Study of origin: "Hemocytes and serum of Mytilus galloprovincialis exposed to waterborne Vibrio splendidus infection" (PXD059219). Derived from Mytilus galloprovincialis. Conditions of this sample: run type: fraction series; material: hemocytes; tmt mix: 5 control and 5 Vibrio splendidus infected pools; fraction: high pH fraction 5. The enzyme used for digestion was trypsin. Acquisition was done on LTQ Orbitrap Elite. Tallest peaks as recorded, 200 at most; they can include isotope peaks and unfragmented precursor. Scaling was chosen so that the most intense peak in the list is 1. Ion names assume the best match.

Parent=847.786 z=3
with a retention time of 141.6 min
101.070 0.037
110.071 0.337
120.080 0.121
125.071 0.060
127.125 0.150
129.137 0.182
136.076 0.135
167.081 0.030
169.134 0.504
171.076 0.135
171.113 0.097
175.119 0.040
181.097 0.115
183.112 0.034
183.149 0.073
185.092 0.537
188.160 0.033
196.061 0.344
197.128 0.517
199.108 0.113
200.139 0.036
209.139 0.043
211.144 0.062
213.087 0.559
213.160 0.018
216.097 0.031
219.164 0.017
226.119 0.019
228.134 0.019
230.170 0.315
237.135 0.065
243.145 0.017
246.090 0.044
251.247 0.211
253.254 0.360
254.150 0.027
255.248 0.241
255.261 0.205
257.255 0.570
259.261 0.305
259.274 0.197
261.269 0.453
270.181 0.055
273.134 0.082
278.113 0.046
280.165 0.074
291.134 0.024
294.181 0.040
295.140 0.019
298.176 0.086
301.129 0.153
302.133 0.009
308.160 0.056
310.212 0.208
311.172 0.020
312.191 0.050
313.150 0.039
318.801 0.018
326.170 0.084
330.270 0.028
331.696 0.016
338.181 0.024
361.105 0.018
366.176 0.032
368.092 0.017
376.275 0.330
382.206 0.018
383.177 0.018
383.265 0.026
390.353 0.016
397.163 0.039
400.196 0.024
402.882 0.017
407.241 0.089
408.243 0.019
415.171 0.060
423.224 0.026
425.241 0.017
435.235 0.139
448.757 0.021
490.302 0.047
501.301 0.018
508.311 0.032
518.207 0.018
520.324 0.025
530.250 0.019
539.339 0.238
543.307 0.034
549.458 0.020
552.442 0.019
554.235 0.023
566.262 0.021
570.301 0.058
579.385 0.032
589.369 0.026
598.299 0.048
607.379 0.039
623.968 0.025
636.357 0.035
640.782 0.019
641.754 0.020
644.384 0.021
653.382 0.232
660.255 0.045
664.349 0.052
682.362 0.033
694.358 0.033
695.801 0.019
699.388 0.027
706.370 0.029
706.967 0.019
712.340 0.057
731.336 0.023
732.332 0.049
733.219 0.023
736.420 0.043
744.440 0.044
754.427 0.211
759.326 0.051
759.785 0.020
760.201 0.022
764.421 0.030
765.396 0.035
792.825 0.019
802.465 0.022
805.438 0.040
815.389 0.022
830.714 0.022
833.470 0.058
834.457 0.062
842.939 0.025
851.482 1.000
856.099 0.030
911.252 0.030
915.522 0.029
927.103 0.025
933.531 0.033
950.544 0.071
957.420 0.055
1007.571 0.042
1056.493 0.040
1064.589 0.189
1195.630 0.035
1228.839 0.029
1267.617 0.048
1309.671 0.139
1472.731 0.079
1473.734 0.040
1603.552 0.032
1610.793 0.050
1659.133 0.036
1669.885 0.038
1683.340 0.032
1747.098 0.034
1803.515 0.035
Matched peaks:
- imm. H, 110.071
- reporter, 127.125
- reporter, 129.137
- imm. Y, 136.076
- a2, 185.092
- b2, 213.087
- intact tag, 230.170
- int. MGG, 246.090
- int. GVP, 254.150
- int. LPT-H2O, 294.181
- int. PTN-H2O, 295.140
- a3, 298.176
- b3-H2O, 308.160
- int. IPV, 310.212
- int. GGVP, 311.172
- int. LPT, 312.191
- int. PTN, 313.150
- b3, 326.170
- int. TVH, 338.181
- y1, 376.275
- int. VHY, 400.196
- int. HYN, 415.171
- b4, 423.224
- int. PTVH, 435.235
- int. PVLPT, 508.311
- y2, 539.339
- int. PTVHY, 598.299
- int. PVLPTV, 607.379
- y3-NH3, 636.357
- y3, 653.382
- int. PTVHYN, 712.340
- y4-H2O, 736.420
- y4, 754.427
- b8, 833.470
- y5-NH3, 834.457
- y5, 851.482
- y6-NH3, 933.531
- y6, 950.544
- y7, 1007.571
- y8, 1064.589
- y9, 1195.630
- y10, 1309.671
- y11, 1472.731
- y11 isotope, 1473.734
ID: DPIPVLPTVHYNMGGVPTNYK(tmt)
Match probability: 99%
Could also be: none
Modified residues: a TMT 6/10/11-plex tag on K21 | Calculated monoisotopic mass: 2540.3300 Da | Bond coverage: 15 of 20 | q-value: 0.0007 | Protein match: Succinate dehydrogenase (Ubiquinone) flavoprotein subunit (MGAL_10B018239, A0A8B6D2H6) | Protein's organism: Mytilus galloprovincialis | Residues whose order the peaks leave open: D1-P2, V5-T8, V9-H10